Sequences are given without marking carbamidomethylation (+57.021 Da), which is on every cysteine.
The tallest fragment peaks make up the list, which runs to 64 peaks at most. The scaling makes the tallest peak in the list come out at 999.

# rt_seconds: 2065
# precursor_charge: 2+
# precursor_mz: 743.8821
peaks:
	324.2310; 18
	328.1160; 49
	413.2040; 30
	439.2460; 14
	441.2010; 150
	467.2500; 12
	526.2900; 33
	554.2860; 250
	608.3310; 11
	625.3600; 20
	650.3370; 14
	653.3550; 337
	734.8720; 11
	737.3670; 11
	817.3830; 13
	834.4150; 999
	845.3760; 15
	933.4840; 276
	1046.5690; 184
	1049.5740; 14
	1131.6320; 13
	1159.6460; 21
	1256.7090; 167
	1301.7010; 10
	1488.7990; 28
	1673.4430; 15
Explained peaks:
mz,ion
737.3670,y6
834.4150,y7
933.4840,y8
467.2500,y8++
1046.5690,y9
1159.6460,y10
1256.7090,y11
328.1160,b3
441.2010,b4
554.2860,b5
653.3550,b6
817.3830,y7-NH3
413.2040,a4
526.2900,a5
625.3600,a6
324.2310,internal PIL
Putative IDs: {"DDPILVPSFNDVR": "99%"}
Elemental formula: C66H103N17O22; Calculated monoisotopic mass: 1485.7464 Da; Share of listed intensity explained: 95%; Bonds covered: 6 of 12; Protein match: Cytochrome c oxidase subunit 5B (AM587_10000593, W2K8H5); Residues: 69-81; Taxon: Phytophthora nicotianae; Order not shown by the fragments: S8-R13

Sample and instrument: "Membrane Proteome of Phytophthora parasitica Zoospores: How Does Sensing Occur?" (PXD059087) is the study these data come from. Biological source: Phytophthora nicotianae. The peptides result from digestion with trypsin. For these measurements the instrument was timsTOF Pro.